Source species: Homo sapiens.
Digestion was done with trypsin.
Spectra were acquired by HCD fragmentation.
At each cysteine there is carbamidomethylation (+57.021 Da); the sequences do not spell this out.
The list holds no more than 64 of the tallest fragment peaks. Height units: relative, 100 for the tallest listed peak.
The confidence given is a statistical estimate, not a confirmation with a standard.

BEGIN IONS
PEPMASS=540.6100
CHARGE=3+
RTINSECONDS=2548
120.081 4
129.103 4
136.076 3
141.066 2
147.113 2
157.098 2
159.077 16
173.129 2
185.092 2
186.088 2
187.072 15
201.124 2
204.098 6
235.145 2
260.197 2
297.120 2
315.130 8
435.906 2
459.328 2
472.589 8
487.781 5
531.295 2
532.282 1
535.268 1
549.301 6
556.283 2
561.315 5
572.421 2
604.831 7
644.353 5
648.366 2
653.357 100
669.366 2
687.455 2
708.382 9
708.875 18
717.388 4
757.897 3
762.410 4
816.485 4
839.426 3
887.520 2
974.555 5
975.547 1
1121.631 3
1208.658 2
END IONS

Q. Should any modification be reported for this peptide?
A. No modification to report.

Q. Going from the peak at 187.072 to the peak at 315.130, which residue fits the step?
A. The residue matching the gap of 128.058 is glutamine (Q), residue mass 128.059.

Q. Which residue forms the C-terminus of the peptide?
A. Residue: lysine (K).

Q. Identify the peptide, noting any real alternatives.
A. DAQPSFSAEDIAKIK (highly likely, 90%)

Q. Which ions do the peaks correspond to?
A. 120.081 imm. F, 129.103 y1-H2O, 147.113 y1, 157.098 int. PS-CO, 159.077 a2, 185.092 int. PS, 187.072 b2, 260.197 y2, 297.120 b3-H2O, 315.130 b3, 435.906 y12^3+, 459.328 y4, 487.781 y9^2+, 561.315 y10^2+, 604.831 y11^2+, 644.353 y12-H2O^2+, 653.357 y12^2+, 708.382 y13-H2O^2+, 708.875 y13-NH3^2+, 717.388 y13^2+, 816.485 y7, 887.520 y8, 974.555 y9, 1121.631 y10, 1208.658 y11